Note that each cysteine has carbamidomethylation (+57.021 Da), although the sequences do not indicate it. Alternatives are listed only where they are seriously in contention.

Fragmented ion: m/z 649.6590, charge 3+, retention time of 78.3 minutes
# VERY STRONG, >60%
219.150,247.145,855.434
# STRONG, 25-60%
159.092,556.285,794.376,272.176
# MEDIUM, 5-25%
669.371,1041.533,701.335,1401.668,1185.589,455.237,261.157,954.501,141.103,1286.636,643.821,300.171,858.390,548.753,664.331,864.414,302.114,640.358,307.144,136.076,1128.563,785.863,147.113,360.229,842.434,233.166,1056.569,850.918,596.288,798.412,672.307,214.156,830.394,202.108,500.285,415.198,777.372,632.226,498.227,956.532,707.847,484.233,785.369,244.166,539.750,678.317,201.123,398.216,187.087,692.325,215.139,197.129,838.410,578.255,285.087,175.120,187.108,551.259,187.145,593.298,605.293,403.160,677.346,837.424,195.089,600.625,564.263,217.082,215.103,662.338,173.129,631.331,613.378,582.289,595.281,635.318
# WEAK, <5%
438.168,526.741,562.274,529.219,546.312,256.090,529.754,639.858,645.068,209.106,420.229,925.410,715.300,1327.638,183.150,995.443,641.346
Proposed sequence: VFLWDTGSSVGEITGHNK
Assignment confidence: 99%
Modifications: none; Elemental formula: C87H131N23O28; Calculated mass: 1945.9534 Da; Error: +0.9 ppm; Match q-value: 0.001; Source protein: WD repeat-containing protein 1 (Wdr1, O88342); Location: 130-147; Organism: Mus musculus; Peptide ends: one end was not made by the enzyme; Order taken from the database: V1-F2
Ions assigned: 147.11 -> y1, 159.09 -> imm(W), 187.11 -> SV internal, 187.15 -> IT-CO internal, 195.09 -> GH internal, 197.13 -> IT-H2O internal, 215.14 -> IT internal, 217.08 -> DT internal, 219.15 -> a2, 247.15 -> b2, 261.16 -> y2, 272.18 -> LW-CO internal, 300.17 -> LW internal, 302.11 -> WD internal, 360.23 -> b3, 398.22 -> y3, 403.16 -> WDT internal, 415.20 -> LWD internal, 455.24 -> y4, 546.31 -> b4, 556.29 -> y5, 593.30 -> y12²⁺, 643.82 -> y13²⁺, 669.37 -> y6, 692.33 -> y14-H2O²⁺, 701.34 -> y14²⁺, 785.37 -> y15-H2O²⁺, 785.86 -> y15-NH3²⁺, 794.38 -> y15²⁺, 798.41 -> y7, 837.42 -> y8-H2O, 838.41 -> y8-NH3, 850.92 -> y16²⁺, 855.43 -> y8, 954.50 -> y9, 1041.53 -> y10, 1128.56 -> y11, 1185.59 -> y12, 1286.64 -> y13, 1401.67 -> y14

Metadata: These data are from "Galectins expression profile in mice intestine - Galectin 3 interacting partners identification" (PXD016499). Sample: Mus musculus. Experimental condition: strain: C57BL/6; material: jejunum enterocytes. Digestion was done with trypsin. Acquired with HCD fragmentation.